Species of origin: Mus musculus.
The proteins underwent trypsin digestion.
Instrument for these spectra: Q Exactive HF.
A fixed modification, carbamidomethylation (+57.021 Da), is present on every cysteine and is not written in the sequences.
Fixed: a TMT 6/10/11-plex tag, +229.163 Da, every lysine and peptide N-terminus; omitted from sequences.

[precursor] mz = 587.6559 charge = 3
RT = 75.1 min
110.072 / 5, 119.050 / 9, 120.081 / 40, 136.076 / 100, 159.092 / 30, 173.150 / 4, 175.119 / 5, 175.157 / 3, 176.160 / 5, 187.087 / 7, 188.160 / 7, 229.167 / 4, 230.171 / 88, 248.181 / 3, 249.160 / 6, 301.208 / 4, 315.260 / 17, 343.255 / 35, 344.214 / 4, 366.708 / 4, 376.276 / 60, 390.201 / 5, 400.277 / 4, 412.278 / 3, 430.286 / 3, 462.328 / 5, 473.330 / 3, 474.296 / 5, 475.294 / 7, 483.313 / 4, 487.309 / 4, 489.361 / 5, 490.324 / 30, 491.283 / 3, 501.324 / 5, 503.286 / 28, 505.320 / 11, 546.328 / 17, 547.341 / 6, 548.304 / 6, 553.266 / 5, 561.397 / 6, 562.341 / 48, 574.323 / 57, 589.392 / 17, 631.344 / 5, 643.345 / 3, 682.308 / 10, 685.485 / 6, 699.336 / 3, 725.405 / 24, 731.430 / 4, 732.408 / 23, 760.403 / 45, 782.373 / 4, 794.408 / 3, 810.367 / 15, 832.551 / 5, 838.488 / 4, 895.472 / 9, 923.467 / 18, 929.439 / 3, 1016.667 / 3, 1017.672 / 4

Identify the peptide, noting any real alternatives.
LCAWYLYGEK (99%)

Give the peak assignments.
immonium Y at 136.076, immonium W at 159.092, tag ion at 230.171, a1 at 315.260, b1 at 343.255, y1 at 376.276, a2 at 475.294, y2-H2O at 487.309, b2 at 503.286, y2 at 505.320, a3 at 546.328, y3 at 562.341, b3 at 574.323, y4 at 725.405, a4 at 732.408, b4 at 760.403, y5 at 838.488, a5 at 895.472, b5 at 923.467

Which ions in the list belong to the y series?
y1, y2, y3, y4 and y5.

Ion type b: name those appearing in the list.
b1, b2, b3, b4 and b5.

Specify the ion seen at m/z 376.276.
m/z: 376.276 | Ion: y1 | Description: the last residue (K), charge 1+